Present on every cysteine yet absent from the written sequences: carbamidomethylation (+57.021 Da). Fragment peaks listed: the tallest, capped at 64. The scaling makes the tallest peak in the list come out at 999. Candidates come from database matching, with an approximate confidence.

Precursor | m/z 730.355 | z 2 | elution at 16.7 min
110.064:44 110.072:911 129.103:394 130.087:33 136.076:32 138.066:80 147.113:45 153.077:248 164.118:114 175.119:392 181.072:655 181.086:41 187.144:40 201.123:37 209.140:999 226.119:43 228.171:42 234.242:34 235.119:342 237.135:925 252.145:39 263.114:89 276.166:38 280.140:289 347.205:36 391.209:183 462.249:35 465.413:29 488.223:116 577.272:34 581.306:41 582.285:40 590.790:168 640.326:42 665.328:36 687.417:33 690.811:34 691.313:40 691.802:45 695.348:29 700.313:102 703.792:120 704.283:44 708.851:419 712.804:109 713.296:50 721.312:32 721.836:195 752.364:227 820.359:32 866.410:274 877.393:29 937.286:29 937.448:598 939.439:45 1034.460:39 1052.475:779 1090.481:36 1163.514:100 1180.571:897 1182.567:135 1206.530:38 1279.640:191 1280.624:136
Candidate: [Carbamyl]-HVKDANGNSFATR
Probability: 0.99
PTMs: carbamylation on the N-terminus; Elemental formula: C60H94N22O21; Theoretical neutral mass: 1458.6964 Da; Measured neutral mass: 1458.695 Da
Annotation:
m/z 175.12: y1
m/z 276.17: y2
m/z 347.21: y3
m/z 581.31: y5
m/z 695.35: y6
m/z 752.36: y7
m/z 866.41: y8
m/z 937.45: y9
m/z 1052.48: y10
m/z 1180.57: y11
m/z 590.79: y11(2+)
m/z 1279.64: y12
m/z 640.33: y12(2+)
m/z 181.07: b1
m/z 280.14: b2
m/z 1034.46: y10-H2O
m/z 391.21: b3-NH3
m/z 577.27: b5-NH3
m/z 691.31: b6-NH3
m/z 153.08: a1
m/z 252.15: a2
m/z 721.84: p-NH3(2+)
m/z 228.17: int VK
m/z 110.07: imm. H

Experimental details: The sample was obtained from Homo sapiens. The sample: material: lung tissue; clinical group: lung squamous cell carcinoma tumor; method: label-free LC-MS/MS, Q Exactive, basic reversed-phase fractionation; fraction: bRPLC fraction 03. Which fragmentation method? HCD.